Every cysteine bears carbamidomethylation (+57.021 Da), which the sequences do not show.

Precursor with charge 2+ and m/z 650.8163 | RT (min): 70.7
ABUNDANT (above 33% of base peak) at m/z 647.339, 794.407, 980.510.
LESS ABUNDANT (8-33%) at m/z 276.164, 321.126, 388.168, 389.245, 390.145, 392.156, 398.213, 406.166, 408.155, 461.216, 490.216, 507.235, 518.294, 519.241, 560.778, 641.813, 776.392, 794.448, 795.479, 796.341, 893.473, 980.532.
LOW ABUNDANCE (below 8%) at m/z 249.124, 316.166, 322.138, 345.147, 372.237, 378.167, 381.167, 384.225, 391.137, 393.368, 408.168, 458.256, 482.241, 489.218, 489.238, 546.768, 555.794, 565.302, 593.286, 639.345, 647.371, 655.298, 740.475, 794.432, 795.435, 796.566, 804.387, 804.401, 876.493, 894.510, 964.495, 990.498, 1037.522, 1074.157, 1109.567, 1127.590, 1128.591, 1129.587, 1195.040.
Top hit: (+42.01)-MFSVFEEITR
Confidence in the match: 99%
Elemental formula: C59H89N13O18S | Precursor error: +0.9 ppm | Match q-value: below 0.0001 | From protein: Gasdermin-B (GSDMB, Q8TAX9) | Taxon: Homo sapiens
Interpreted peaks:
y2	276.164
y3	389.245
y4	518.294
y5	647.339
y6	794.407
y7	893.473
y8	980.510
y9	1127.590
b2	321.126
b3	408.155
b4	507.235
y6-18	776.392
y8-17^2+	482.241
y9-18	1109.567
b3-18	390.145
b4-18	489.218
parent-18^2+	641.813
y9 13C	1128.591
y9 13C2	1129.587

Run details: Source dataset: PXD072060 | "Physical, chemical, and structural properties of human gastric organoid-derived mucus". Species in the dataset: Homo sapiens and Sus scrofa domesticus. Protease: trypsin. Instrument = Bruker Daltonics timsTOF series.